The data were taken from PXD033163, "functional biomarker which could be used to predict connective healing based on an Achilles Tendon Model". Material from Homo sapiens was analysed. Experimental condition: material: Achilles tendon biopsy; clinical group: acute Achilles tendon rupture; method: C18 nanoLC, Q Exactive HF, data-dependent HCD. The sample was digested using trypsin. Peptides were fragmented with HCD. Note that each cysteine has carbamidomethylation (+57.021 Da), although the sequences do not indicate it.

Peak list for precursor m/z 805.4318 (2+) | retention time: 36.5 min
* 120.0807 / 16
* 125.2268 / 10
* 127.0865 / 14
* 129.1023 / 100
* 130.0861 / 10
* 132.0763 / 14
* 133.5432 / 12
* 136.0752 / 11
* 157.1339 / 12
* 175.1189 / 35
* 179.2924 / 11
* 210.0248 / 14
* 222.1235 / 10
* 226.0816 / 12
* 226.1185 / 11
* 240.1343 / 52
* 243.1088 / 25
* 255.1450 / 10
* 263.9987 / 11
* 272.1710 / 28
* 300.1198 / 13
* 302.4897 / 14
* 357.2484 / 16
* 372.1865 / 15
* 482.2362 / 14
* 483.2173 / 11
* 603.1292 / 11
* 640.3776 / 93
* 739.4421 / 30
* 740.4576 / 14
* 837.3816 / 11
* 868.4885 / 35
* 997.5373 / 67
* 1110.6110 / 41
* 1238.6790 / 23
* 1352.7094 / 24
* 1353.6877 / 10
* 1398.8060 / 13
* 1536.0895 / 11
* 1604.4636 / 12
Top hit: EKNQLEEVPSALPR [99%]
Elemental formula: C69H116N20O24; Calculated mass: 1608.8471 Da; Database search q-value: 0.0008; Observed mass: 1608.849 Da; Specificity: one end was not made by the enzyme
What each peak is:
175.1189: y1
272.1710: y2
640.3776: y6
739.4421: y7
868.4885: y8
997.5373: y9
1110.6110: y10
1238.6790: y11
1352.7094: y12
372.1865: b3
255.1450: y2-NH3
240.1343: b2-H2O
482.2362: b4-H2O
483.2173: b4-NH3
243.1088: int. NQ